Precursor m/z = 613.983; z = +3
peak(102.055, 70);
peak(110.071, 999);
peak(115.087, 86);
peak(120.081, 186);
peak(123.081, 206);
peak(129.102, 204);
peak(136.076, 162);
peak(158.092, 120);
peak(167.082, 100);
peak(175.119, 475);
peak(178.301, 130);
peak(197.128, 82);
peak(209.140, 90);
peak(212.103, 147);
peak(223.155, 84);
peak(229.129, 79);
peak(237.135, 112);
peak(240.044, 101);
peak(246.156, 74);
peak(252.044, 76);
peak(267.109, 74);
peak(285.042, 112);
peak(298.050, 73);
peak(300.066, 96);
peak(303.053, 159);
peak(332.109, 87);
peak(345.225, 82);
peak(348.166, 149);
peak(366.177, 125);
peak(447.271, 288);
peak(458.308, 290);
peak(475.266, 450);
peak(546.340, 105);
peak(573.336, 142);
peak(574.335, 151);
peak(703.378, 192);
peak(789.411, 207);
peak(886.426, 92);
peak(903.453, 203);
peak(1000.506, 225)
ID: (-17.03)-QLLHVEHPNSEDIVAR
Conf.: 99%
Molecular formula: C80H126N24O26
Matched intensity: 74%
Backbone bonds with an ion: 11 of 15
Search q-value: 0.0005
Order taken from the database: Q1-H4, S10-E11
Annotated peaks: 102.055 (immonium E) | 110.071 (immonium H) | 158.092 (y1-NH3) | 175.119 (y1) | 197.128 (a2) | 209.140 (HV-CO internal) | 212.103 (PN internal) | 229.129 (y2-NH3) | 237.135 (HV internal) | 246.156 (y2) | 267.109 (EH internal) | 332.109 (SED internal) | 345.225 (y3) | 348.166 (HVE-H2O internal) | 366.177 (HVE internal) | 447.271 (a4) | 458.308 (y4) | 475.266 (b4) | 546.340 (a5) | 573.336 (y5) | 574.335 (b5) | 703.378 (b6) | 789.411 (y7) | 886.426 (y8-NH3) | 903.453 (y8) | 1000.506 (y9)

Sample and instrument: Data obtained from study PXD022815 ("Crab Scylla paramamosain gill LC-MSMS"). The sample was prepared from Scylla paramamosain. Peptides were generated by digestion with trypsin. Acquired on Orbitrap Fusion Lumos with HCD.